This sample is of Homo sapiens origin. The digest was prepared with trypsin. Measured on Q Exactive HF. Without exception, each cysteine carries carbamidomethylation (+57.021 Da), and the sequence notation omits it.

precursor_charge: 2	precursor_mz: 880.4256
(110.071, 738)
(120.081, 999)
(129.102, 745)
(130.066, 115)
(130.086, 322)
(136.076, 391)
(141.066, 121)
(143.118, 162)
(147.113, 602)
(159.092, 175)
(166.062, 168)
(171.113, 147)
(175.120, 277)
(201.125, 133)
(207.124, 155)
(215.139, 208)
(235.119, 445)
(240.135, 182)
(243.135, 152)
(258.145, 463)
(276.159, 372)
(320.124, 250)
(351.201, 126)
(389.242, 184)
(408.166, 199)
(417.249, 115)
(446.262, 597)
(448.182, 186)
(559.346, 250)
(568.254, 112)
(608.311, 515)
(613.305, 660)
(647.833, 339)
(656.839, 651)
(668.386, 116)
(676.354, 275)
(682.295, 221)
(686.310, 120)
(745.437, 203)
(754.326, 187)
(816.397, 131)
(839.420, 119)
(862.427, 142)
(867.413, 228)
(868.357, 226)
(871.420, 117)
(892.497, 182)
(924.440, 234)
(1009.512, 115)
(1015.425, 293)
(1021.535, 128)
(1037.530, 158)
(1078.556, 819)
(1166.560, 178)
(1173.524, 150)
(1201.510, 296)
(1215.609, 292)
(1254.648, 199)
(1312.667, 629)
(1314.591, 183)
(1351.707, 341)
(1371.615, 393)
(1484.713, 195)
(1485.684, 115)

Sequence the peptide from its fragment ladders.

A precursor at m/z 880.4256 with charge 2+ means a neutral mass of 1758.837 Da.

Beginning at water plus a proton (19.018), read the y ions from the C-terminus:
y1 147.113: +128.095 = K
y2 276.159: +129.046 = E
y3 389.242: +113.083 = L/I
y4 446.262: +57.020 = G
y5 559.346: +113.084 = L/I
y7 892.497: +333.151 = a gap that could be F + W
y8 1021.535: +129.038 = E
y9 1078.556: +57.021 = G
y10 1215.609: +137.053 = H
y11 1312.667: +97.058 = P
Remaining mass between the last y ion and MH+: 447.18 = a stretch of undetermined residues

b ions in order from the N-terminus, measured from a proton (1.007):
b? 448.182: +447.175 = a stretch of undetermined residues
b? 682.295: +234.113 = a gap that could be A + Y, or F + S, or H + P
b? 868.357: +186.062 = a gap that could be W, or A + D, or E + G
b? 1015.425: +147.068 = F
b? 1201.510: +186.085 = W
b? 1314.591: +113.081 = L/I
b? 1371.615: +57.024 = G
b? 1484.713: +113.098 = L/I
MH+ minus water minus the last b ion: 257.12 = a gap that could be A + W, or E + K, or E + Q

Reading, N- to C-terminus: <gap 447.175>PHGEFWLGLEK (unresolved stretches are given as masses). Each L may be isoleucine.

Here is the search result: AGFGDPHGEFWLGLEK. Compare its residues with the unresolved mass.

AGFGD weighs 447.175, for the gap of 447.175.
Peptide mass: 1758.837 Da (calculated).

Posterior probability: 99%
Assignments:
110.071 → immonium H
120.081 → immonium F
129.102 → y1-H2O
130.086 → y1-NH3
143.118 → internal LG-CO
147.113 → y1
159.092 → immonium W
171.113 → internal LG
207.124 → internal PH-CO
215.139 → internal LE-CO
235.119 → internal PH
243.135 → internal LE
258.145 → y2-H2O
276.159 → y2
320.124 → internal FGD
389.242 → y3
446.262 → y4
448.182 → b5
559.346 → y5
568.254 → internal PHGEF
608.311 → y10^2+
647.833 → y11-H2O^2+
656.839 → y11^2+
682.295 → b7
686.310 → b13^2+
754.326 → internal PHGEFW
816.397 → y14^2+
868.357 → b9
871.420 → prec-H2O^2+
892.497 → y7
1015.425 → b10
1021.535 → y8
1078.556 → y9
1201.510 → b11
1215.609 → y10
1312.667 → y11
1314.591 → b12
1371.615 → b13
1484.713 → b14